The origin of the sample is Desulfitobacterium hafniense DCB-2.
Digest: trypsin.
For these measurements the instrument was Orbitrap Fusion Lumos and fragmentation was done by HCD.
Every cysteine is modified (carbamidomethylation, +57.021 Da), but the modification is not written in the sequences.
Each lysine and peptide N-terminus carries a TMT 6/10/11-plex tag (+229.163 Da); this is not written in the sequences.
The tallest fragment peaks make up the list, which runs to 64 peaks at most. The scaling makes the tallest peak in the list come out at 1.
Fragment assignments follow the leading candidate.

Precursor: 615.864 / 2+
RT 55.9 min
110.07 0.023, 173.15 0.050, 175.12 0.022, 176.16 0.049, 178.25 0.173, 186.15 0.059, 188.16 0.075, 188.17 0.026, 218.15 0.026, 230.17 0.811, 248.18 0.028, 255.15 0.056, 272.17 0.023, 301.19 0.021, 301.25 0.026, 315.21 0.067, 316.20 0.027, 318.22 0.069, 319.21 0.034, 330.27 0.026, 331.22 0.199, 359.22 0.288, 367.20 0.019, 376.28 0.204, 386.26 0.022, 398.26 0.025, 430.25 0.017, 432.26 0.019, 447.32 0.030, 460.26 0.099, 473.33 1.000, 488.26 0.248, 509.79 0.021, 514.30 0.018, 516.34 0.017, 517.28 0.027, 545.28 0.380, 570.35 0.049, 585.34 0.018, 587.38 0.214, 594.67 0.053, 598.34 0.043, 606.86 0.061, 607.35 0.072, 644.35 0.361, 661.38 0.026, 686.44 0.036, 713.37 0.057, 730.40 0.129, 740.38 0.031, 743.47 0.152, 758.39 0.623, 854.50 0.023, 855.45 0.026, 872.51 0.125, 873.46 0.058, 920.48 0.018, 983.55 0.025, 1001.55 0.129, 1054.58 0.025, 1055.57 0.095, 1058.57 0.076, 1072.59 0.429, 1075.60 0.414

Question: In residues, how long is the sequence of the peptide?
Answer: Peptide length = 7 residues.

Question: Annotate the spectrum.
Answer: 473.33 (y2) | 230.17 (cleaved tag) | 758.39 (b5) | 545.28 (b3) | 644.35 (b4) | 359.22 (b1) | 488.26 (b2) | 587.38 (y3) | 376.28 (y1) | 331.22 (a1) | 743.47 (y5) | 730.40 (a5) | 872.51 (y6) | 460.26 (a2) | 607.35 (precursor-NH3²⁺) | 606.86 (precursor-H2O²⁺) | 570.35 (y3-NH3) | 686.44 (y4) | 740.38 (b5-H2O) | 517.28 (a3) | 855.45 (b6)

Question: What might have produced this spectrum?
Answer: EQ[Deamidated]GVNPK, 99%